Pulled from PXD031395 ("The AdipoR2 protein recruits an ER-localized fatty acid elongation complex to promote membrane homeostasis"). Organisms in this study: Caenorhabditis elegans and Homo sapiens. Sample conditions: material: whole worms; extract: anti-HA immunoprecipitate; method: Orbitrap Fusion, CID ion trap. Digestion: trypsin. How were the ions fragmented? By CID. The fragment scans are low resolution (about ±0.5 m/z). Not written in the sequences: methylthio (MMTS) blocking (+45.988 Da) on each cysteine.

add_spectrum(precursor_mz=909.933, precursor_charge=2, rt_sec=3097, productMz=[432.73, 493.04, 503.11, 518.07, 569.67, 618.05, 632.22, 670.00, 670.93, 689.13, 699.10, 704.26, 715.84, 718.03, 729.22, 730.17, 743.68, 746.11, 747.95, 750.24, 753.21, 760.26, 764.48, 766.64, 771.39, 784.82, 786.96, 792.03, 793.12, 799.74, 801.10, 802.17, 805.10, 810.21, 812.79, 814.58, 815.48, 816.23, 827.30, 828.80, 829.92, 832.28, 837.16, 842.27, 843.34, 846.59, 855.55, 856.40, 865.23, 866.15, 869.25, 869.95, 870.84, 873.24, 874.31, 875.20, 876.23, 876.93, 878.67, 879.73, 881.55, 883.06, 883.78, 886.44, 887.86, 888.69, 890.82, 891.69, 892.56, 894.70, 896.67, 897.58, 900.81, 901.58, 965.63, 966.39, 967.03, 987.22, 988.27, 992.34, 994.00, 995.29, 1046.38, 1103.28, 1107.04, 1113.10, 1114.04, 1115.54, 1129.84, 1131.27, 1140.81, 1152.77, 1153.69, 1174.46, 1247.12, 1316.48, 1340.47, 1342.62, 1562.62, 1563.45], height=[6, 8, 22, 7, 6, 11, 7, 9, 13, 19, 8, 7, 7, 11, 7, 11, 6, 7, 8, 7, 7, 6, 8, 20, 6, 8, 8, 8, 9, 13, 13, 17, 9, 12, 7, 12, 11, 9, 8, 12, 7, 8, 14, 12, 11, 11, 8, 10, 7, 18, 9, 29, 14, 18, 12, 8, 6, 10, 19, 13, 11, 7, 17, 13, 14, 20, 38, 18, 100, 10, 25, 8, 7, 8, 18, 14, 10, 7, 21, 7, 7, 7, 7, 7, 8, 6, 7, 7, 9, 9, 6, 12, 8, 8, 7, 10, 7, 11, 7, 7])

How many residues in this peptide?
The peptide has 16 residues.

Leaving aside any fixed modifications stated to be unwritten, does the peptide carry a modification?
No modification to report.

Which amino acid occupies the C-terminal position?
It is arginine (R).

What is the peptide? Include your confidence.
KQCANLQNAIADAEQR (firm)

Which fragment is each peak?
503.11: y4
618.05: y5
689.13: y6
704.26: b6
802.17: y7
832.28: b7
873.24: y8
874.31: y8 iso1
900.81: p-H2O++
987.22: y9
1115.54: y10
1316.48: b12
1342.62: y12
1562.62: y14
1563.45: y14 iso1

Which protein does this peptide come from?
Keratin, type II cytoskeletal 5 (KRT5, P13647, Homo sapiens), residues 405 to 420.

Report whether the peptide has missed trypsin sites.
1 in total, after K1.

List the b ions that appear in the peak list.
b6, b7 and b12.